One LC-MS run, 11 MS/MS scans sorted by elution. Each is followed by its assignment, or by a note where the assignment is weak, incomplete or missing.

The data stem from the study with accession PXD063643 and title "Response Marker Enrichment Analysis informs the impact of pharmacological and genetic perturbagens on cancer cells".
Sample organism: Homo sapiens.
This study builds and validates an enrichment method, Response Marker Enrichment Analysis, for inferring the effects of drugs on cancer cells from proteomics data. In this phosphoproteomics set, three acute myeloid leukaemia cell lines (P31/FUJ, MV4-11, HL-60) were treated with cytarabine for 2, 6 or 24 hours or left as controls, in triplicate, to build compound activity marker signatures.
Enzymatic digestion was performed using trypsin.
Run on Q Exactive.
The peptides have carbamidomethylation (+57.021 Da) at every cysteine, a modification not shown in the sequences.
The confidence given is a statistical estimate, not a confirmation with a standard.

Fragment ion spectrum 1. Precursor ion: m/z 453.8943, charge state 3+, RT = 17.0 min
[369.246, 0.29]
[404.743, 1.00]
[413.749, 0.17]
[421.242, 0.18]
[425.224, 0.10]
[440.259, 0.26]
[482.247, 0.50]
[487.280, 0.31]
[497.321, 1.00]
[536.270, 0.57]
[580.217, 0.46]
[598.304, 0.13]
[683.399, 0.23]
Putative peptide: RQS(ph)AGPWPRPK (confidence 0.90)
Fragment matches:
| m/z | ion |
|---|---|
| 421.24 | prec-H3PO4+++ |
| 425.22 | b4-H3PO4+ |
| 482.25 | b5-H3PO4+ |
| 497.32 | y4+ |
| 580.22 | b5+ |
| 683.40 | y5+ |

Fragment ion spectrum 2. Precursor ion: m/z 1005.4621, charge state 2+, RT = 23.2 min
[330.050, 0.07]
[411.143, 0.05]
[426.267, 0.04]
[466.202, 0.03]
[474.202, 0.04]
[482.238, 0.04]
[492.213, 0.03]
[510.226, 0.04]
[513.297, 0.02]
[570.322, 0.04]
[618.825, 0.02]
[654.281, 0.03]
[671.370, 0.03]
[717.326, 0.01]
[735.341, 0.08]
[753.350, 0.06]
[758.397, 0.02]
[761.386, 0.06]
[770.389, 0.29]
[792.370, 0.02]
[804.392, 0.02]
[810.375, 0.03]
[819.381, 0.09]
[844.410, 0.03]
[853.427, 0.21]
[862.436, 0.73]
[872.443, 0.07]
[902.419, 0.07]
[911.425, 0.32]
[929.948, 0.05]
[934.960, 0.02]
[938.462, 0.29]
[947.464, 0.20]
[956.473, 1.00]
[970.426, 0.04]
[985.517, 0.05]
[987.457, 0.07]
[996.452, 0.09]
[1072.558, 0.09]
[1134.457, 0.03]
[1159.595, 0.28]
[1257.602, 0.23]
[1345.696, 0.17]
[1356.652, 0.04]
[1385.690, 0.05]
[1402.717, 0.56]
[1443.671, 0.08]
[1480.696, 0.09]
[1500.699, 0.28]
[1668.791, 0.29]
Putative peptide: STPSHGSVSSLNSTGSLS(ph)PK (confidence 0.90) / STPSHGSVSSLNSTGS(ph)LSPK (confidence 0.10)
Fragment matches for the leading candidate:
| m/z | ion |
|---|---|
| 426.27 | y4-H3PO4+ |
| 466.20 | internal PSHGS |
| 482.24 | a5+ |
| 492.21 | b5-H2O+ |
| 510.23 | b5+ |
| 513.30 | y5-H3PO4+ |
| 570.32 | y6-H3PO4+ |
| 654.28 | b7+ |
| 671.37 | y7-H3PO4+ |
| 735.34 | b8-H2O+ |
| 753.35 | b8+ |
| 758.40 | y8-H3PO4+ |
| 770.39 | y16-H3PO4++ |
| 810.38 | y16-H2O++ |
| 819.38 | y16++ |
| 862.44 | y18-H3PO4++ |
| 872.44 | y9-H3PO4+ |
| 902.42 | y18-H2O++ |
| 911.43 | y18++ |
| 956.47 | prec-H3PO4++ |
| 970.43 | y9+ |
| 985.52 | y10-H3PO4+ |
| 996.45 | prec-H2O++ |
| 1072.56 | y11-H3PO4+ |
| 1159.60 | y12-H3PO4+ |
| 1345.70 | y14-H3PO4+ |
| 1356.65 | y13+ |
| 1402.72 | y15-H3PO4+ |
| 1443.67 | y14+ |
| 1500.70 | y15+ |
| 1668.79 | b18-H3PO4+ |

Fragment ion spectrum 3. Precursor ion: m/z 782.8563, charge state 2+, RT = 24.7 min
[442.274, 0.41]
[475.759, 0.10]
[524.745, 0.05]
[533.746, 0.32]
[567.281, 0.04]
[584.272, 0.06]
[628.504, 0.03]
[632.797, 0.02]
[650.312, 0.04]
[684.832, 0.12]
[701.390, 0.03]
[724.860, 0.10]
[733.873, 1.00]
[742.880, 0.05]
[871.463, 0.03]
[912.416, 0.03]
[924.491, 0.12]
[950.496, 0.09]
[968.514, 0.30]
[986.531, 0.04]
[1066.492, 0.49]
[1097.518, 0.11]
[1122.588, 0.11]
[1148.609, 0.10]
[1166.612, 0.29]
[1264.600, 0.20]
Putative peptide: NDAPTPGTSTT(ph)PGLR (confidence 0.50) / NDAPTPGTS(ph)TTPGLR (confidence 0.20) / NDAPTPGTST(ph)TPGLR (confidence 0.10) / NDAPTPGT(ph)STTPGLR (confidence 0.10)
Fragment matches for the leading candidate:
| m/z | ion |
|---|---|
| 442.27 | y4+ |
| 524.75 | y10-H2O++ |
| 533.75 | y10++ |
| 584.27 | y11++ |
| 632.80 | y12++ |
| 733.87 | prec-H3PO4++ |
| 871.46 | y9-H3PO4+ |
| 912.42 | y8+ |
| 968.51 | y10-H3PO4+ |
| 1066.49 | y10+ |
| 1166.61 | y12-H3PO4+ |
| 1264.60 | y12+ |

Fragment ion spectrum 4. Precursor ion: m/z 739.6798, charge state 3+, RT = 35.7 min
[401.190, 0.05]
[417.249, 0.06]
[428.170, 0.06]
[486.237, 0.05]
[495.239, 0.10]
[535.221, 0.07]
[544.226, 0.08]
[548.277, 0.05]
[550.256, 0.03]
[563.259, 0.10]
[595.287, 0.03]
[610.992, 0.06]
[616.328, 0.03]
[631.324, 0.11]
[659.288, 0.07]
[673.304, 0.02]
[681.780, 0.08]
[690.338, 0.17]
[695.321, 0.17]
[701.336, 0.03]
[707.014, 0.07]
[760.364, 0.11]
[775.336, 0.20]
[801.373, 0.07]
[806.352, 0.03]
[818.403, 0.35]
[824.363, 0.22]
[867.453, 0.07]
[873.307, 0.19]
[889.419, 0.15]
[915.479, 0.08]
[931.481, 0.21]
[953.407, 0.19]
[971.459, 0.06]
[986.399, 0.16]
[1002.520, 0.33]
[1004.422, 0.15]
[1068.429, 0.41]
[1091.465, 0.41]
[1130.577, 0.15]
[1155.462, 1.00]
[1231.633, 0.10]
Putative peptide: RSYSS(ph)PDITQAIQEEEKR (confidence 0.55) / RSYS(ph)SPDITQAIQEEEKR (confidence 0.20) / RS(ph)YSSPDITQAIQEEEKR (confidence 0.15)
Fragment matches for the leading candidate:
| m/z | ion |
|---|---|
| 401.19 | y6-NH3++ |
| 495.24 | b9-H3PO4++ |
| 535.22 | b9-H2O++ |
| 544.23 | b9++ |
| 563.26 | b5-H3PO4+ |
| 616.33 | y10++ |
| 673.30 | y5-NH3+ |
| 690.34 | y5+ |
| 707.01 | prec-H3PO4+++ |
| 775.34 | b7-H3PO4+ |
| 801.37 | y6-NH3+ |
| 818.40 | y6+ |
| 873.31 | b7+ |
| 931.48 | y7+ |
| 986.40 | b8+ |
| 1002.52 | y8+ |
| 1130.58 | y9+ |
| 1231.63 | y10+ |

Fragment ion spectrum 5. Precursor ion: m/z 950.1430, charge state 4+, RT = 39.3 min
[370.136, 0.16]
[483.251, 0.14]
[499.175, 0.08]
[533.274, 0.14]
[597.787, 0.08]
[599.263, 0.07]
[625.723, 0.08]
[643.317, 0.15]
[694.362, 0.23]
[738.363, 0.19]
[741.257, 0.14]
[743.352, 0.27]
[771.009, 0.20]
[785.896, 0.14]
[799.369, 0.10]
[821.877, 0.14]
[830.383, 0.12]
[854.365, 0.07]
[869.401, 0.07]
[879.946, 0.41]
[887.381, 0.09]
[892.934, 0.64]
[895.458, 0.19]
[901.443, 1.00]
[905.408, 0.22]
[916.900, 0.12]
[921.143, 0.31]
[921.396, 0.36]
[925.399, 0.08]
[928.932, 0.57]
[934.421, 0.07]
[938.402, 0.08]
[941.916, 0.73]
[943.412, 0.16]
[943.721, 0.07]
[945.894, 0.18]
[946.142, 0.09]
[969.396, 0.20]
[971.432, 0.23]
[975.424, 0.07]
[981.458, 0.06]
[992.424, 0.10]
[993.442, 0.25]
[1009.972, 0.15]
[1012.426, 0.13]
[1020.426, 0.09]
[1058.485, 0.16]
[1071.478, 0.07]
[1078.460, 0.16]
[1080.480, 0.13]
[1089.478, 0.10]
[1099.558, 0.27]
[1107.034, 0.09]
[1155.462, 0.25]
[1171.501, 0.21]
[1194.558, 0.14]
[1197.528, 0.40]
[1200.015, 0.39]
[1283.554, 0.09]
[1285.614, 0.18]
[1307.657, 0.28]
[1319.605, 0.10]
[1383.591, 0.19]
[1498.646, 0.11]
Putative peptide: QEEEQDLDGEKGPSSEGPEEEDGEGFSFKYS(ph)PGK (confidence 0.60)
Fragment matches:
| m/z | ion |
|---|---|
| 499.18 | b4-NH3+ |
| 533.27 | y5-H3PO4+ |
| 599.26 | y10++ |
| 643.32 | y12-H3PO4++ |
| 741.26 | b6-H2O+ |
| 854.37 | b7-H2O+ |
| 895.46 | y8-H3PO4+ |
| 945.89 | prec-NH3++++ |
| 946.14 | prec-NH3++++ isotope |
| 969.40 | b8-H2O+ |
| 971.43 | y18-H3PO4++ |
| 975.42 | y8-H2O+ |
| 993.44 | y8+ |
| 1012.43 | b19-H2O++ |
| 1020.43 | y18++ |
| 1099.56 | y10-H3PO4+ |
| 1155.46 | b10-H2O+ |
| 1171.50 | y22-H3PO4++ |
| 1197.53 | y10+ |
| 1200.02 | y23-H3PO4++ |
| 1283.55 | b11-H2O+ |
| 1285.61 | y12-H3PO4+ |
| 1383.59 | y12+ |
| 1498.65 | y13+ |

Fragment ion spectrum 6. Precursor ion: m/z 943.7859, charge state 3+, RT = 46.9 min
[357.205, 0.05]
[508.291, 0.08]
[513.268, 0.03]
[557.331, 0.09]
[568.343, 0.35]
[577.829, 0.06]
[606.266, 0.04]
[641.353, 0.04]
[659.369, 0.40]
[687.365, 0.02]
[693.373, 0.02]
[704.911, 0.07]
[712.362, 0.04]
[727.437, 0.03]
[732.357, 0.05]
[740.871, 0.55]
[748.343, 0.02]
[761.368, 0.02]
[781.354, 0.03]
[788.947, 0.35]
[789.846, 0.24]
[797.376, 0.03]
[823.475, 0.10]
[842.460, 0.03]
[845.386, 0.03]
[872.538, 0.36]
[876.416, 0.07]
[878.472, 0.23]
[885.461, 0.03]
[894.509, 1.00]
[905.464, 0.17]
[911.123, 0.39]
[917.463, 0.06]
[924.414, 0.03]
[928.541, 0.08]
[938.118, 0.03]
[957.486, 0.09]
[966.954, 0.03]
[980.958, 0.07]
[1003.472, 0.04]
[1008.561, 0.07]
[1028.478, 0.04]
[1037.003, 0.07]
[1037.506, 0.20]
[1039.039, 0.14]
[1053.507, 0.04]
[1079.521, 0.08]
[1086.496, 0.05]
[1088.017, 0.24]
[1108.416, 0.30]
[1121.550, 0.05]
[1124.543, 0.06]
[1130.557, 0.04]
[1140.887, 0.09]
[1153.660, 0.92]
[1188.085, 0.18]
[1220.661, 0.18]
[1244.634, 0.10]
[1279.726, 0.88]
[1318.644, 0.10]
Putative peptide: KDLSLGLDDS(ph)RTNT(ph)PQGVLPSSQLK (confidence 0.60) / KDLSLGLDDSRT(ph)NT(ph)PQGVLPSSQLK (confidence 0.25)
Fragment matches for the leading candidate:
| m/z | ion |
|---|---|
| 513.27 | internal PSSQL |
| 557.33 | b5+ |
| 641.35 | y6-H2O+ |
| 659.37 | y6+ |
| 727.44 | b7+ |
| 748.34 | b13++ |
| 842.46 | b8+ |
| 911.12 | prec-H3PO4+++ |
| 928.54 | y9+ |
| 938.12 | prec-NH3+++ |
| 957.49 | b9+ |
| 1037.00 | b19-H3PO4++ |
| 1088.02 | y20-H3PO4++ |
| 1153.66 | y11+ |
| 1188.09 | y22-H3PO4++ |
| 1244.63 | y23-H3PO4++ |

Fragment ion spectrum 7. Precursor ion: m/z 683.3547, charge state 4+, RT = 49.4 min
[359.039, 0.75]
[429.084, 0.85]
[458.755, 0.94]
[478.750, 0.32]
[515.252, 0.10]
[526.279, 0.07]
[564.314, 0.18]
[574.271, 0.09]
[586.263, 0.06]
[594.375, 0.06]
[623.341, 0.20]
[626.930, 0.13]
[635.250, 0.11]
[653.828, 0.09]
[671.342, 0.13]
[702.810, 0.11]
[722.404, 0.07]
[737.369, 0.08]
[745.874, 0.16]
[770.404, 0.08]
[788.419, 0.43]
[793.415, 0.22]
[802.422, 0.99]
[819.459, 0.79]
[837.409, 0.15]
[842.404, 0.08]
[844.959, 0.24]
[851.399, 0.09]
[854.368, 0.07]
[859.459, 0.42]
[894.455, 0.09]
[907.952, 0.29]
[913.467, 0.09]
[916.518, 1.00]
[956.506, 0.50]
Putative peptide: ALLHEGPES(ph)PHRPSLIPPVTFEVK (confidence 0.80) / ALLHEGPESPHRPS(ph)LIPPVTFEVK (confidence 0.05)
Fragment matches for the leading candidate:
| m/z | ion |
|---|---|
| 458.76 | y8++ |
| 564.31 | b5+ |
| 623.34 | y5+ |
| 653.83 | b12-H3PO4++ |
| 671.34 | internal PPVTFE |
| 722.40 | y6+ |
| 745.87 | b14-H3PO4++ |
| 802.42 | y7-NH3+ |
| 819.46 | y7+ |
| 842.40 | b15-H2O++ |
| 851.40 | b15++ |
| 907.95 | b16++ |
| 916.52 | y8+ |

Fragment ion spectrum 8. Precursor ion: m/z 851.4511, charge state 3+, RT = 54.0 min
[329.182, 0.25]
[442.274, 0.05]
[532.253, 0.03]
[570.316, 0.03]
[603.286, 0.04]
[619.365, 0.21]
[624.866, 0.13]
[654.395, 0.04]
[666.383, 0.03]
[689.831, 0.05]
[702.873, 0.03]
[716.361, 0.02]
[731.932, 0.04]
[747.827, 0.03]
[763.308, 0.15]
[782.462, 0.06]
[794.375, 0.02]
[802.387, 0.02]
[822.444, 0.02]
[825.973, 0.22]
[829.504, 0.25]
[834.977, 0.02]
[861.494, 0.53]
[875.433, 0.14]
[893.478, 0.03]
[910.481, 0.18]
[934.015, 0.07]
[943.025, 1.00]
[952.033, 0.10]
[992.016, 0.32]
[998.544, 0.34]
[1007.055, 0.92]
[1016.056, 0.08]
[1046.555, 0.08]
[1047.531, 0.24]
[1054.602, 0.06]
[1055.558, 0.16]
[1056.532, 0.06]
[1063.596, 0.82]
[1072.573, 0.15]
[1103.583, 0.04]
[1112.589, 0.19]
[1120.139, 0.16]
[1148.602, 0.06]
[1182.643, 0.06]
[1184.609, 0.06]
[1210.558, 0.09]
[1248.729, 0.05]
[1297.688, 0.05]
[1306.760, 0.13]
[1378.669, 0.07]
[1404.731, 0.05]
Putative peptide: TNILQYASTRPPTLS(ph)PIPHIPR (confidence 0.90) / TNILQYASTRPPT(ph)LSPIPHIPR (confidence 0.10)
Fragment matches for the leading candidate:
| m/z | ion |
|---|---|
| 329.18 | b3+ |
| 570.32 | b5+ |
| 619.37 | y5+ |
| 702.87 | y12++ |
| 716.36 | b6-NH3+ |
| 731.93 | y13-H3PO4++ |
| 782.46 | y14-H3PO4++ |
| 822.44 | y14-H2O++ |
| 825.97 | y15-H3PO4++ |
| 829.50 | y7+ |
| 861.49 | y16-H3PO4++ |
| 910.48 | y16++ |
| 943.03 | y17-H3PO4++ |
| 992.02 | y17++ |
| 1007.06 | y18-H3PO4++ |
| 1047.53 | y18-NH3++ |
| 1063.60 | y19-H3PO4++ |
| 1103.58 | y19-H2O++ |
| 1112.59 | y19++ |
| 1120.14 | y20-H3PO4++ |
| 1148.60 | b10+ |
| 1306.76 | y12-H3PO4+ |
| 1404.73 | y12+ |

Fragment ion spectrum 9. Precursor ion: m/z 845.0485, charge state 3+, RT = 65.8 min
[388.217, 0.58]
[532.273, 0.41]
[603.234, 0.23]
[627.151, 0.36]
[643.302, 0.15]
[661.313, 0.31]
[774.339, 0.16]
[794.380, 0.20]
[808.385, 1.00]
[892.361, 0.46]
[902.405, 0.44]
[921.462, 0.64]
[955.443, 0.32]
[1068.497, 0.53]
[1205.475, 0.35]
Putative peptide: SGS(ph)PRPTEPTDFLM(ox)LFEGSPSGK (confidence 0.70) / S(ph)GSPRPTEPTDFLM(ox)LFEGSPSGK (confidence 0.10) / SGSPRPT(ph)EPTDFLM(ox)LFEGSPSGK (confidence 0.05)
Fragment matches for the leading candidate:
| m/z | ion |
|---|---|
| 388.22 | y4+ |
| 532.27 | y6+ |
| 603.23 | b11++ |
| 643.30 | y7-H2O+ |
| 661.31 | y7+ |
| 794.38 | b8-H3PO4+ |
| 808.39 | y8+ |
| 892.36 | b8+ |
| 921.46 | y9+ |
| 1068.50 | y10+ |
| 1205.48 | b11+ |

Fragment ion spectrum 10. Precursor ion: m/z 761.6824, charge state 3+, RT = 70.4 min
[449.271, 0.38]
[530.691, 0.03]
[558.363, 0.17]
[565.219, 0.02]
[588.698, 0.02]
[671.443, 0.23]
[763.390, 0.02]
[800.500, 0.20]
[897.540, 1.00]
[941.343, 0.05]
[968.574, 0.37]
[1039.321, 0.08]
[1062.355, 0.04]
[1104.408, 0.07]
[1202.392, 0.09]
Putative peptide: SM(ox)SYYETVLDT(ph)PEIQRVR (confidence 0.20) / S(ph)M(ox)SYYETVLDTPEIQRVR (confidence 0.15) / SM(ox)S(ph)YYETVLDTPEIQRVR (confidence 0.10) / SM(ox)SY(ph)YETVLDTPEIQRVR (confidence 0.05)
Fragment matches for the leading candidate:
| m/z | ion |
|---|---|
| 449.27 | y7++ |
| 671.44 | y5+ |
| 897.54 | y7+ |

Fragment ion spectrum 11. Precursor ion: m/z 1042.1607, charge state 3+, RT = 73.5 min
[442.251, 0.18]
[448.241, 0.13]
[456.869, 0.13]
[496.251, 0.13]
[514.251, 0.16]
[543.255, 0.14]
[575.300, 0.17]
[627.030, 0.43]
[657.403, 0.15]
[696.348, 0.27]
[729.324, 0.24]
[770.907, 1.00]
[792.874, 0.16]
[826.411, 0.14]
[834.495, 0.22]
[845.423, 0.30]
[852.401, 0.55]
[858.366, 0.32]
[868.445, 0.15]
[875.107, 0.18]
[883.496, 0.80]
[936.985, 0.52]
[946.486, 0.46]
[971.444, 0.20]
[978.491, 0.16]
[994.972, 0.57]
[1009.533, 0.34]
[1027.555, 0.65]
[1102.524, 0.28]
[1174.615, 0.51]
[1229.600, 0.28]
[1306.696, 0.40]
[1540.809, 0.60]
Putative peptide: ALEEALSIQT(ph)PPSS(ph)PPTAFGSPEGAGALLR (confidence 0.30) / ALEEALS(ph)IQTPPSS(ph)PPTAFGSPEGAGALLR (confidence 0.20)
Fragment matches for the leading candidate:
| m/z | ion |
|---|---|
| 442.25 | y9++ |
| 514.25 | b5+ |
| 657.40 | y7+ |
| 696.35 | b7-H2O+ |
| 770.91 | y16++ |
| 883.50 | y9+ |
| 994.97 | y20++ |
| 1009.53 | y11-H2O+ |
| 1027.56 | y11+ |
| 1174.62 | y12+ |
| 1540.81 | y16+ |